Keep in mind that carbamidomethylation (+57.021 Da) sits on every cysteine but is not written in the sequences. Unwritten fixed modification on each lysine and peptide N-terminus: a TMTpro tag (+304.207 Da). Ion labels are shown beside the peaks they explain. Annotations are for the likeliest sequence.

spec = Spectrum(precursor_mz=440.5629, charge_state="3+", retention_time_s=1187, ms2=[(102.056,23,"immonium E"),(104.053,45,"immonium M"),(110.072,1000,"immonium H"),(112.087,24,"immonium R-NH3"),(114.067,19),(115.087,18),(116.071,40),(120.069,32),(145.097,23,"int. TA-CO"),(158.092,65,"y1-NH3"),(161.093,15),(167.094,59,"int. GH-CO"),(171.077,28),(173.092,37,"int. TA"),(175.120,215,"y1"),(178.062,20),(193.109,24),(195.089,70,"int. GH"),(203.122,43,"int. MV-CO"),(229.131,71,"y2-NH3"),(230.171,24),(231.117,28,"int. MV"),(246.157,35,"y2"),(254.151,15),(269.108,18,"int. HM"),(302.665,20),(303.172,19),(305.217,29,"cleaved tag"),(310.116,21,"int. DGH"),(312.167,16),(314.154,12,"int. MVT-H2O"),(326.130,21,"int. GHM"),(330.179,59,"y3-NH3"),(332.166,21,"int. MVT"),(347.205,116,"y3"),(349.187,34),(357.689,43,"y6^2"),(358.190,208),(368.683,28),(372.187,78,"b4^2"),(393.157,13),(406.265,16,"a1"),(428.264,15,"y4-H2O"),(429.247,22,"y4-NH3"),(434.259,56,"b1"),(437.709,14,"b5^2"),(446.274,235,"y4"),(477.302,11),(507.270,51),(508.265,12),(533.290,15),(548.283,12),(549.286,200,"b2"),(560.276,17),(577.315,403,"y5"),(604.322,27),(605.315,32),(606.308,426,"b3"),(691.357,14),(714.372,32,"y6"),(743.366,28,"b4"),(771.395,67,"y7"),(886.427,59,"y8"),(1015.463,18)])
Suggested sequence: EDGHMVTAR 99%
Modifications: only the fixed ones
Molecular formula: C48[13C]7H91N15[15N]2O18S
Bonds covered: 8 of 8
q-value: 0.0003
Protein: Mitochondrial amidoxime reducing component 2 (Mtarc2, Q922Q1)
Residues: 98-106
Protein's organism: Mus musculus
Measured neutral mass: 1318.667 Da
Order not shown by the fragments: none

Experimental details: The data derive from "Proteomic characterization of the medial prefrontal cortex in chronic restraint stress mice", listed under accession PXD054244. The origin of the sample is Mus musculus. Sample conditions: material: medial prefrontal cortex. The protease here was trypsin. Recorded on Orbitrap Fusion Lumos.